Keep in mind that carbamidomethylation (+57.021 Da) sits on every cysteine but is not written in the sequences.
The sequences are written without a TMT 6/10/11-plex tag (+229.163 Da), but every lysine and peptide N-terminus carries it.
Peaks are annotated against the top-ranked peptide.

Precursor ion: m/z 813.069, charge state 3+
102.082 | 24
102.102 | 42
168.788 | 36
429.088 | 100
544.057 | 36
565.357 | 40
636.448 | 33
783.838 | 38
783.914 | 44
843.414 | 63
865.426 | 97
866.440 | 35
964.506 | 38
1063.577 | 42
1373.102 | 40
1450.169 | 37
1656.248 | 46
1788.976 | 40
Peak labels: 843.414 is y7, 865.426 is b6, 964.506 is b7, 1063.577 is b8
Best match: AGYTDQVVIGM[+15.9949]DVAASEFYR (prob. 0.60)
Neutral mass: 2436.185 Da

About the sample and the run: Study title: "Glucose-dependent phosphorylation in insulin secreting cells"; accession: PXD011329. organism=Rattus norvegicus. RIPA lysis, TCEP reduction, iodoacetamide alkylation, methanol/chloroform precipitation, trypsin/LysC digestion, TMT10plex labelling and pooling, TiO2 phosphopeptide enrichment; nano RP-LC MS/MS on an LTQ Orbitrap Elite with C18 PepMap columns. Recorded for this sample: strain: INS-1E; material: cell lysate; medium: Krebs-Ringer bicarbonate HEPES buffer; multiplexed conditions: high glucose 16.7 mM and low glucose 2.5 mM at 5, 30 and 60 min. The proteins were cleaved with trypsin. Measurements were performed with LTQ Orbitrap Elite as the instrument.